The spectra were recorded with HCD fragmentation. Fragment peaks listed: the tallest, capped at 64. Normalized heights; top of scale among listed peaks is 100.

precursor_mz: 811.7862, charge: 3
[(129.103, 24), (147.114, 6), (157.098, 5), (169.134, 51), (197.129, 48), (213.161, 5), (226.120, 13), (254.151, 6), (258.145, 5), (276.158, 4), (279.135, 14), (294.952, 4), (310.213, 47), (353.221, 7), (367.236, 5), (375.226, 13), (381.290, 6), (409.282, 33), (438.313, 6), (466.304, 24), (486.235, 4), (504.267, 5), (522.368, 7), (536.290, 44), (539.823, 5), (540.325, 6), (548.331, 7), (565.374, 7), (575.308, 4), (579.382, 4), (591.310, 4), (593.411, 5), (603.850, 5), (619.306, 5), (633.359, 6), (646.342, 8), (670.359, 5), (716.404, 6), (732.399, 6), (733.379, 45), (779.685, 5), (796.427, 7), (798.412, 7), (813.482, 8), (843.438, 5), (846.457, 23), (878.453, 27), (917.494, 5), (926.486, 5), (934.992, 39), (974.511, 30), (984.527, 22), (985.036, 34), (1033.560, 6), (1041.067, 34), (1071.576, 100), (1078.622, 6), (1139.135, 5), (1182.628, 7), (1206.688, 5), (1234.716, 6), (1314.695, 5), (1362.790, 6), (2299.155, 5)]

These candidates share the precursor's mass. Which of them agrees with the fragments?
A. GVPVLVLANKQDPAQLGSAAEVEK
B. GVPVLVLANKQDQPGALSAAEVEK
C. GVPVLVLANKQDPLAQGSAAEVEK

B: GVPVLVLANKQDQPGALSAAEVEK. b and y ions with a match: 18 for A, 24 for B and 18 for C.

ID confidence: secure
What each peak is:
mz,ion
147.114,y1
276.158,y2
375.226,y3
504.267,y4
575.308,y5
646.342,y6
733.379,y7
846.457,y8
917.494,y9
974.511,y10
1071.576,y11
536.290,y11^2
878.453,y17^2
934.992,y18^2
984.527,y19^2
1041.067,y20^2
1139.135,y22^2
157.098,b2
254.151,b3
353.221,b4
466.304,b5
565.374,b6
1234.716,b12
1362.790,b13
258.145,y2-18
591.310,y12-18^2
926.486,y18-17^2
129.103,a2
438.313,a5
169.134,int(VP-28)
197.129,int(VP)
213.161,int(VL)
226.120,int(QP)
310.213,int(PVL)
409.282,int(VPVL)
486.235,int(NKQD)
522.368,int(PVLVL)
985.036,y19^2+i